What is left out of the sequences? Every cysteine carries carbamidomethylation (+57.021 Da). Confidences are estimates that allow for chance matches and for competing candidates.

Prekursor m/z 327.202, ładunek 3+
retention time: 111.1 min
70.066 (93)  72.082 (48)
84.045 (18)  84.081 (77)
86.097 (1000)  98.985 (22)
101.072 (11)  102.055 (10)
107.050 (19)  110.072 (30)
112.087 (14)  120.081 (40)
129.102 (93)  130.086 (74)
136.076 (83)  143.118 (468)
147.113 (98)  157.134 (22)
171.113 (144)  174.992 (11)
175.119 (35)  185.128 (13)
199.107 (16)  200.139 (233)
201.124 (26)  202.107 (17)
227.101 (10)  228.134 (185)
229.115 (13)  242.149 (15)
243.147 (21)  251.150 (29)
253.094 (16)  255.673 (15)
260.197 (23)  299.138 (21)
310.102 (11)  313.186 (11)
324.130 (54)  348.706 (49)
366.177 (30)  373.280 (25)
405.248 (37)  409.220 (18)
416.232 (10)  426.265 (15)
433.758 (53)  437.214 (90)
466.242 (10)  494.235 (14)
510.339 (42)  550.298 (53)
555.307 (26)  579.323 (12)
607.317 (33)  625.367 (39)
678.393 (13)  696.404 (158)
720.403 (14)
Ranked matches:
- LGLADHLIK (99%)
Mods: none; Molecular formula: C45H78N12O12; Matched intensity: 72%; Residues the ladder does not order: none
Matched peaks: 86.10 L/I immonium, 143.12 a2, 696.40 y6, 171.11 b2, 147.11 y1, 129.10 y1-H2O, 437.21 internal-LADH, 84.08 K-NH3 immonium, 130.09 y1-NH3, 324.13 internal-ADH, 433.76 y8++, 348.71 y6++, 510.34 y4, 625.37 y5, 405.25 y7++, 607.32 b6, 366.18 internal-DHL, 110.07 H immonium, 251.15 internal-HL, 373.28 y3, 260.20 y2, 157.13 internal-LA-CO, 253.09 internal-DH, 255.67 y4++, 242.15 internal-GLA, 720.40 b7, 678.39 y6-H2O, 185.13 internal-LA, 579.32 a6, 313.19 y5++

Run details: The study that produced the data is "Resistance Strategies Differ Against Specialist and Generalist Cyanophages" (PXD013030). Experimental condition: organism: Synechococcus; treatment: cyanophage infection. Digested with trypsin. The mass spectrometer used was Q Exactive, with HCD as the fragmentation method.